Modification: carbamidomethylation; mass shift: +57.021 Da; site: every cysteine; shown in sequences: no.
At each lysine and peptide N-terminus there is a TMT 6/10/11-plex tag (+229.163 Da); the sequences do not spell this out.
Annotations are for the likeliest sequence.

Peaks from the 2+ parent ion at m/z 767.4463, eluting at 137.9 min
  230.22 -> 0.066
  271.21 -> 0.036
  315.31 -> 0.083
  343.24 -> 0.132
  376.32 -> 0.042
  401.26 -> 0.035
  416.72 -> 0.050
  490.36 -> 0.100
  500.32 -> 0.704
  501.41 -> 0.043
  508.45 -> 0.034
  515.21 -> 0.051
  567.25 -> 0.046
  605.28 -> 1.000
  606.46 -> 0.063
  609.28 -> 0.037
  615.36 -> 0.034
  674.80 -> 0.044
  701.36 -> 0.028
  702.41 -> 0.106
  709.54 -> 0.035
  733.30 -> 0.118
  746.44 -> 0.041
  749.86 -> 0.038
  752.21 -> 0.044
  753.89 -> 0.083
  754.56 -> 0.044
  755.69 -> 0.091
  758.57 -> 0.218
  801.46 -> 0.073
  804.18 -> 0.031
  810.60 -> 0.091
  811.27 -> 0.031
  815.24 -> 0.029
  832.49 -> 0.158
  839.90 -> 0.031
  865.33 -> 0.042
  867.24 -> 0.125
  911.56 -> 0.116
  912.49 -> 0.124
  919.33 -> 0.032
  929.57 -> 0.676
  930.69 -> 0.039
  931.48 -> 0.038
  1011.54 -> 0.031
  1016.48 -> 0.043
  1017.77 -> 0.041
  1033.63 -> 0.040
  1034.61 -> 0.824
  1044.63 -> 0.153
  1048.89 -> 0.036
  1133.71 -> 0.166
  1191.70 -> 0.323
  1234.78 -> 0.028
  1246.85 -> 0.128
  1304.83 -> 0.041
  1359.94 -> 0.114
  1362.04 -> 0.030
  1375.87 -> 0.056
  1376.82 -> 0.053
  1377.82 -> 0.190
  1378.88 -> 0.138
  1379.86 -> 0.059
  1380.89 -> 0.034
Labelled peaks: {"271.21": "y2-NH3", "315.31": "a1", "343.24": "b1", "490.36": "b2", "500.32": "y4", "501.41": "y4 iso1", "605.28": "b3", "606.46": "b3 iso1", "615.36": "y5", "702.41": "y6", "733.30": "b4", "758.57": "p-H2O^2", "801.46": "y7", "832.49": "b5", "911.56": "y8-H2O", "912.49": "y8-NH3", "929.57": "y8", "930.69": "y8 iso1", "1016.48": "b7-H2O", "1034.61": "b7", "1044.63": "y9", "1133.71": "b8", "1191.70": "y10", "1246.85": "b9", "1359.94": "b10"}
Candidates, best first:
1. LFDQVSDVILR - 99%
Modified residues: only the fixed ones | Molecular formula: C67[13C]4H117N16[15N]O20 | Precursor mass error: +1.0 ppm | Bonds covered: 10 of 10 | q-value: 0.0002 | Species: Paratrimastix pyriformis | Measured neutral mass: 1532.878 Da | Order not shown by the fragments: none

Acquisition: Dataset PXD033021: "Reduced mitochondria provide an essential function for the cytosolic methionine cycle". Species sampled: Paratrimastix pyriformis. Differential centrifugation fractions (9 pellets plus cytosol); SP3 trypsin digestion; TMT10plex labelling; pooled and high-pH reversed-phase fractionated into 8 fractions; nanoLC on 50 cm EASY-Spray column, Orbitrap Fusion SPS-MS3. Recorded for this sample: material: cells; tmt channels: differential centrifugation subcellular fractions (LOPIT). Proteins were proteolysed with trypsin. The measurements used Orbitrap Fusion as the mass spectrometer and CID for fragmentation. Fragment masses are of low resolution, good to about 0.5 m/z.